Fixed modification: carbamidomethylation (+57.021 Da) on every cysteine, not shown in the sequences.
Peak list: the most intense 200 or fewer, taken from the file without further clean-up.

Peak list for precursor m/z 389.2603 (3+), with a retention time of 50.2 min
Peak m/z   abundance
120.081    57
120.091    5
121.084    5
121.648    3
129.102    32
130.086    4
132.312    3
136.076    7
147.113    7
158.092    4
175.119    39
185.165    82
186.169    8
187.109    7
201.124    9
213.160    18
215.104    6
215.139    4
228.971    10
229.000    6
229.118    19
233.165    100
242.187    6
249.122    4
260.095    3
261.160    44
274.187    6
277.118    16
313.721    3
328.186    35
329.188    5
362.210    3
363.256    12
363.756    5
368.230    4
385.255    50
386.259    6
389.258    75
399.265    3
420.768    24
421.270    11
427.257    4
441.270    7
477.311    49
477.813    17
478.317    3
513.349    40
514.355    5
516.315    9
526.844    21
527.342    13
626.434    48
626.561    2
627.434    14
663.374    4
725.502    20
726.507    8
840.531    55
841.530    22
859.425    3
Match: IVLDVLKPIR
Probability correct: 0.70
Close rivals: LVLDVLKPIR, 0.25
These differ only by I and L, which have the same mass.
Fragment matches for the leading candidate:
* 185.165 = a2+
* 389.258 = parent+++
* 840.531 = y7+
* 385.255 = y3+
* 477.311 = y8++
* 626.434 = y5+
* 513.349 = y4+
* 175.119 = y1+
* 328.186 = int. VLD
* 420.768 = y7++
* 841.530 = y7+ isotope
* 526.844 = y9++
* 725.502 = y6+
* 229.118 = int. LD
* 213.160 = b2+
* 477.813 = y8++ isotope
* 627.434 = y5+ isotope
* 527.342 = y9++ isotope
* 363.256 = y6++
* 421.270 = y7++ isotope
* 201.124 = int. LD-CO
* 726.507 = y6+ isotope
* 186.169 = a2+ isotope
* 187.109 = int. DV-CO
* 441.270 = b4+
* 215.104 = int. DV
* 386.259 = y3+ isotope
* 242.187 = int. LK
* 363.756 = y6++ isotope
* 329.188 = int. VLD isotope
* 514.355 = y4+ isotope
* 427.257 = int. VLDV
* 368.230 = y3-NH3+
* 158.092 = y1-NH3+
* 478.317 = y8++ 2nd isotope
* 313.721 = y5++

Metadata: Recorded for this sample: organism: Metallosphaera javensis and Candidatus Micrarchaeota ARM-1; material: whole cells; treatment: co-culture with symbiont ARM-1. The peptides come from proteins digested with trypsin. Peptides were fragmented with HCD and the spectra were recorded on Orbitrap Exploris 480.